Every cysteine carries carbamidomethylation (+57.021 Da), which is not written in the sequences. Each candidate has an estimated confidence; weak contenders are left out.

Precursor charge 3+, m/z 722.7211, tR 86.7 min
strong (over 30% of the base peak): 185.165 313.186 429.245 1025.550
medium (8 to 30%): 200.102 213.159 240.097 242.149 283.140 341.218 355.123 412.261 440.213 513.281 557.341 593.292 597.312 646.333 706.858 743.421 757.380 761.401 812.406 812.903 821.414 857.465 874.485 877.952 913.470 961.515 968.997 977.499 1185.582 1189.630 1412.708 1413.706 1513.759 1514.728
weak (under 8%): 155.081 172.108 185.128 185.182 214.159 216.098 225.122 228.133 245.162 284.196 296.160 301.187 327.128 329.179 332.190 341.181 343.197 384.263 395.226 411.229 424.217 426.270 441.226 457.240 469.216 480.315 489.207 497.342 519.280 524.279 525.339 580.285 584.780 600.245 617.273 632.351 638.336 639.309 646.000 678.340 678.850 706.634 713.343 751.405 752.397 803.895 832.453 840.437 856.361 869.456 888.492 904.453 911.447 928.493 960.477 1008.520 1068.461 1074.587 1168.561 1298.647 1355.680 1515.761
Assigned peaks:
332.190,y3
429.245,y4
557.341,y5
743.421,y6
857.465,y7
928.493,y8
1025.550,y9
513.281,y9^2
1185.582,y10
593.292,y10^2
1298.647,y11
1355.680,y12
678.340,y12^2
1412.708,y13
706.858,y13^2
1513.759,y14
757.380,y14^2
821.414,y15^2
877.952,y16^2
913.470,y17^2
977.499,y18^2
213.159,b2
341.218,b3
412.261,b4
525.339,b5
869.456,b16^2
840.437,y7-17
1008.520,y9-17
1168.561,y10-17
584.780,y10-17^2
812.406,y15-18^2
812.903,y15-17^2
904.453,y17-18^2
968.997,y18-17^2
395.226,b4-17
185.165,a2
384.263,a4
497.342,a5
155.081,int(PG)
172.108,int(QA-28)
185.128,int(AL)
200.102,int(QA)
216.098,int(TGG)
228.133,int(GGL)
242.149,int(LQ)
283.140,int(PAN)
313.186,int(LQA)
329.179,int(TGGL)
343.197,int(LQT)
426.270,int(LQAL)
469.216,int(PANW)
597.312,int(PANWK)
1413.706,y13 iso1
Likeliest peptide: VLQALQTGGLCPANWKPGQK
Estimated probability: 99%
Mods: only the fixed ones
Calculated mass: 2165.1415 Da
Mass error: -0.0 ppm
Intensity explained: 75%
Backbone bonds with an ion: 16 of 19
Protein match: 2-cys peroxiredoxin (BATR1942_04875, A0ABM5LVR2)
Residues: 159-178
Precursor neutral mass: 2165.141 Da

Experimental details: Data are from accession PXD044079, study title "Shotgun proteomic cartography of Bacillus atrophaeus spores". Taxon: Bacillus atrophaeus ATCC 9372. Experimental condition: strain: ATCC 9372; material: spores; extract: SDS-PAGE single band, trypsin digest. Digestion: trypsin. The measurements were made on Q Exactive HF.